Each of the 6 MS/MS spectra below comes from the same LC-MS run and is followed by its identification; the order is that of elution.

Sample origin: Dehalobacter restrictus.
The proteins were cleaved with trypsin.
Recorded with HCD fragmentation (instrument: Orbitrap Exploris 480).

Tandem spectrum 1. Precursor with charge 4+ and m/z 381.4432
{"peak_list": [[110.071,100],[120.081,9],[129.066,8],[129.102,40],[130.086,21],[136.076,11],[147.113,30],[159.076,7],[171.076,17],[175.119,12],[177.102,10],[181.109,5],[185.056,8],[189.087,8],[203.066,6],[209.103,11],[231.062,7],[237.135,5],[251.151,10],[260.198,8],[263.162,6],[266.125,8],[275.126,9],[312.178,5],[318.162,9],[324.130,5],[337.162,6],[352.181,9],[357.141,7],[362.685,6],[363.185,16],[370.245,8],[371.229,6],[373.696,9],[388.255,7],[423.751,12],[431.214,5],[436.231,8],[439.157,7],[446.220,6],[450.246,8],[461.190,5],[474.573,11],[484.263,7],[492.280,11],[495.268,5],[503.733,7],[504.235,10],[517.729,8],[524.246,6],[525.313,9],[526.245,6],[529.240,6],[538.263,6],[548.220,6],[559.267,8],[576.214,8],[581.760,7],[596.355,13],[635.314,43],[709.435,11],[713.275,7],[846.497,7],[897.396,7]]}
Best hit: TDDAHHHLAHQIK (near certain, 99%)
Calculated monoisotopic mass: 1521.7437 Da; Intensity explained: 49%; Protein: Pseudouridine synthase (GQ588_11255, A0A857DKB9); Species: Dehalobacter restrictus
Ion assignments:
110.071: imm(H)
129.102: y1-H2O
147.113: y1
130.086: y1-NH3
596.355: y5
423.751: y7 2+
492.280: y8 2+
474.573: y12 3+
709.435: y6
525.313: y4
450.246: internal LAHQ
189.087: a2
370.245: y3-H2O
436.231: y11 3+
260.198: y2
439.157: internal DDAH
388.255: y3
846.497: y7
337.162: internal AHQ
371.229: y3-NH3
263.162: y4 2+
461.190: internal DAHH
324.130: internal DAH

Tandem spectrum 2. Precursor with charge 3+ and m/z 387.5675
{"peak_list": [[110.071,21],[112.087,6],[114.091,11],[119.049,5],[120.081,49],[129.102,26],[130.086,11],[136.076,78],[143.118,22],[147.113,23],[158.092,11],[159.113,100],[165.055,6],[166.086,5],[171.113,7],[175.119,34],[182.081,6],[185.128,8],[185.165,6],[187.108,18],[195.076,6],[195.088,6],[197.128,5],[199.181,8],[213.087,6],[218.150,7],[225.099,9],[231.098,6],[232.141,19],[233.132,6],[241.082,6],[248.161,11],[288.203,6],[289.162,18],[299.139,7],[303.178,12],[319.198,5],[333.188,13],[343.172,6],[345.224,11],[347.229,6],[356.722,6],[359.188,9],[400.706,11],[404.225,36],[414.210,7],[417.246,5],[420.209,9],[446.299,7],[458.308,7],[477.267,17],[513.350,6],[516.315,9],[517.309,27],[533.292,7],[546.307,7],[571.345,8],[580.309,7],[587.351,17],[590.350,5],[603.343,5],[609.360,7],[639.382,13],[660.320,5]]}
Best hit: KLDTLISATAK (very likely, 90%)
Calculated monoisotopic mass: 1159.6812 Da; Intensity explained: 14%; Protein: Uncharacterized protein (GQ588_05110, A0A857DHF5); Species: Dehalobacter restrictus
Ion assignments:
129.102: y1-H2O
147.113: y1
187.108: y4-NH3 2+
477.267: y5
130.086: y1-NH3
571.345: b5
218.150: y2
590.350: y6
319.198: y3

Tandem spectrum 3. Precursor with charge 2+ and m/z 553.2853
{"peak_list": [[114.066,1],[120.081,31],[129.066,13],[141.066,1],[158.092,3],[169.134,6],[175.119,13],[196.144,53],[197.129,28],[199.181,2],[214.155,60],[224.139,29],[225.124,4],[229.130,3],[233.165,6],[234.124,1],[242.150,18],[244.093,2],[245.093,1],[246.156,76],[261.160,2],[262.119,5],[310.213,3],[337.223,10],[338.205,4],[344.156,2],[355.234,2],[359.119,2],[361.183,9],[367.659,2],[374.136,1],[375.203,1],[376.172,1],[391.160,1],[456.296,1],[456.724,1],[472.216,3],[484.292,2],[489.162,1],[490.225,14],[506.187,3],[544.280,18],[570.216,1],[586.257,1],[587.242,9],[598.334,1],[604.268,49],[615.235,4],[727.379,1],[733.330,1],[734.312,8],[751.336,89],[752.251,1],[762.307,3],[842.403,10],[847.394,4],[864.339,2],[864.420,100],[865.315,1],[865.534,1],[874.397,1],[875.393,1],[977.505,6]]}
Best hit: QIIFNEDAR (near certain, 99%)
Calculated monoisotopic mass: 1104.5564 Da; Intensity explained: 83%; Protein: Chaperonin GroEL (groL, A0A857DKG4); Species: Dehalobacter restrictus
Ion assignments:
864.420: y7
751.336: y6
246.156: y2
214.155: a2
604.268: y5
120.081: imm(F)
224.139: b2-H2O
544.280: prec-H2O 2+
242.150: b2
490.225: y4
175.119: y1
842.403: b7-H2O
337.223: b3-H2O
361.183: y3
587.242: y5-NH3
734.312: y6-NH3
233.165: internal IF-CO
977.505: y8
262.119: internal FN
338.205: b3-NH3
225.124: b2-NH3
847.394: y7-NH3
158.092: y1-NH3
229.130: y2-NH3
472.216: y4-H2O
506.187: internal FNED
261.160: internal IF
355.234: b3
244.093: internal NE
344.156: y3-NH3
359.119: internal NED
367.659: y6-NH3 2+
484.292: b4-H2O
727.379: b6-H2O
598.334: b5-H2O
234.124: internal FN-CO
391.160: internal FNE
733.330: y6-H2O
586.257: y5-H2O
376.172: y6 2+
375.203: internal IFN

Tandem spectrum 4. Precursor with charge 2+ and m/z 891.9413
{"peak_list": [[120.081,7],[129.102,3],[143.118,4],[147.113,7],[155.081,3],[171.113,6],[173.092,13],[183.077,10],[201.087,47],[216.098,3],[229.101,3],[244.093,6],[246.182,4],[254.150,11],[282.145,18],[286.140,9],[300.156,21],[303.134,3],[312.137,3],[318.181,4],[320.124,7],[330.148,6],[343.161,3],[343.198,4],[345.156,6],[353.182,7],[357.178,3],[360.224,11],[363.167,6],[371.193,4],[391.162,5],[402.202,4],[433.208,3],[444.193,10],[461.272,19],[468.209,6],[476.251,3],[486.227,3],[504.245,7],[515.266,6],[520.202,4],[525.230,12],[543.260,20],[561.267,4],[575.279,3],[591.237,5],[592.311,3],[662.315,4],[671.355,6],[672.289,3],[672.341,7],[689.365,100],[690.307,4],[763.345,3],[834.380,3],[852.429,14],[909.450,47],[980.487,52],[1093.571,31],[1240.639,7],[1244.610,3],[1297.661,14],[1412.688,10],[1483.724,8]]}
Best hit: EAVADGFLAGYPMTNVK (near certain, 99%)
Calculated monoisotopic mass: 1781.8658 Da; Intensity explained: 88%; Protein: Elongation factor G (GQ588_08695, A0A857DHC2); Species: Dehalobacter restrictus
Ion assignments:
689.365: y6
980.487: y9
909.450: y8
201.087: b2
1093.571: y10
300.156: b3
543.260: internal PMTNV
461.272: y4
282.145: b3-H2O
1297.661: y12
852.429: y7
173.092: a2
525.230: b6-H2O
360.224: y3
444.193: internal PMTN
183.077: b2-H2O
1412.688: y13
286.140: internal VAD
1483.724: y14
120.081: imm(F)
353.182: b4-H2O
320.124: internal DGF
1240.639: y11
147.113: y1
672.341: y6-NH3
468.209: b5-H2O
244.093: internal ADG
171.113: internal AV
671.355: y6-H2O
330.148: internal PMT
391.162: internal ADGF
371.193: b4
343.198: y3-NH3
246.182: y2
318.181: internal GFL
662.315: a7
690.307: b7
143.118: internal AV-CO
129.102: y1-H2O
312.137: internal PMT-H2O
592.311: y5
229.101: internal PM
216.098: internal TN
433.208: internal DGFL
343.161: internal VADG
357.178: internal AVAD

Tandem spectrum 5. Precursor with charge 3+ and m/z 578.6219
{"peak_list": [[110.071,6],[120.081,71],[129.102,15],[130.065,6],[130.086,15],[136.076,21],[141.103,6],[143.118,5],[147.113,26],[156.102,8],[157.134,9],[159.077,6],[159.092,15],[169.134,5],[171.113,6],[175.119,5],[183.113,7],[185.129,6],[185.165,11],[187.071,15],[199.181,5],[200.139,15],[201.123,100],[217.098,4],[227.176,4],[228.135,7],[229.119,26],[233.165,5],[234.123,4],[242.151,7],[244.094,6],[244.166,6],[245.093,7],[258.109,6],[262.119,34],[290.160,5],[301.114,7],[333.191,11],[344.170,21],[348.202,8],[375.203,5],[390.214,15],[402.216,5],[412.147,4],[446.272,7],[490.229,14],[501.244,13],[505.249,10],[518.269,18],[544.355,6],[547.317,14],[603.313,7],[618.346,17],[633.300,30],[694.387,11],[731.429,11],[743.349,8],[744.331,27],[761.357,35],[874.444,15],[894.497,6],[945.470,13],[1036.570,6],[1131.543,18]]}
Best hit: DIFNIGEALQDQGWK (near certain, 99%)
Calculated monoisotopic mass: 1732.8420 Da; Intensity explained: 72%; Protein: Tryptophan synthase beta chain (trpB, A0A857DIZ4); Species: Dehalobacter restrictus
Ion assignments:
201.123: a2
120.081: imm(F)
761.357: y6
262.119: internal FN
633.300: y5
744.331: y6-NH3
229.119: b2
147.113: y1
518.269: y4
1131.543: y10
874.444: y7
159.092: imm(W)
200.139: internal NI-CO
187.071: internal GE
130.086: y1-NH3
390.214: y3
129.102: y1-H2O
490.229: b4
501.244: y4-NH3
945.470: y8
333.191: y2
157.134: internal AL-CO
743.349: y6-H2O
228.135: internal NI
603.313: b5
301.114: internal DQG
171.113: internal IG
159.077: internal GE-CO
258.109: internal GEA
244.094: internal QD
185.129: internal AL
375.203: internal IFN
143.118: internal IG-CO
234.123: internal FN-CO
Likely interfering peptide: GAISDVGVAAYLAESALK (3+), giving b3 242.151, y6 618.346, y7 731.429, y8 894.497, y10 1036.570

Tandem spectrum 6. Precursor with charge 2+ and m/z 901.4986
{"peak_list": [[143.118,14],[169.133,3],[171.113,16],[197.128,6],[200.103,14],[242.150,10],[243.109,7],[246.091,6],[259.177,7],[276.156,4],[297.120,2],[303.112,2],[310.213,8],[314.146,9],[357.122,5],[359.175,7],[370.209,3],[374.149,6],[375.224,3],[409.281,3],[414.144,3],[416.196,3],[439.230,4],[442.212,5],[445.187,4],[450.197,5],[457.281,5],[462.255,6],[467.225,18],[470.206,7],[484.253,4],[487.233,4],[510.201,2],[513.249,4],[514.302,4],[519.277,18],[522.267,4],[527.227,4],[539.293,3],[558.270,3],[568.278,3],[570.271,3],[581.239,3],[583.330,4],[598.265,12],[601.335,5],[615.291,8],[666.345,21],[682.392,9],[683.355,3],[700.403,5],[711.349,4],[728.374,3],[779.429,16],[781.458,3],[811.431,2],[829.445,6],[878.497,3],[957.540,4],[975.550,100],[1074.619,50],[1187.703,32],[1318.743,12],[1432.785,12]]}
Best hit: GLAQNMIVPVLFGSVEK (near certain, 99%)
Calculated monoisotopic mass: 1800.9808 Da; Intensity explained: 81%; Protein: Elongation factor G (GQ588_08695, A0A857DHC2); Species: Dehalobacter restrictus
Ion assignments:
975.550: y9
1074.619: y10
1187.703: y11
666.345: y6
467.225: b5-NH3
519.277: y5
779.429: y7
171.113: b2
200.103: internal AQ
143.118: a2
1318.743: y12
1432.785: y13
598.265: b6-NH3
242.150: b3
314.146: internal AQN
310.213: internal IVP
615.291: b6
359.175: internal NMI
243.109: internal QN
197.128: internal VP
462.255: y4
374.149: internal QNM
246.091: internal NM
601.335: internal PVLFGS
457.281: internal PVLF
445.187: internal AQNM
487.233: internal QNMI
484.253: b5
957.540: y9-H2O
711.349: b7-NH3
276.156: y2
514.302: internal PVLFG
728.374: b7
370.209: b4
169.133: internal VP-CO
878.497: y8
375.224: y3
409.281: internal IVPV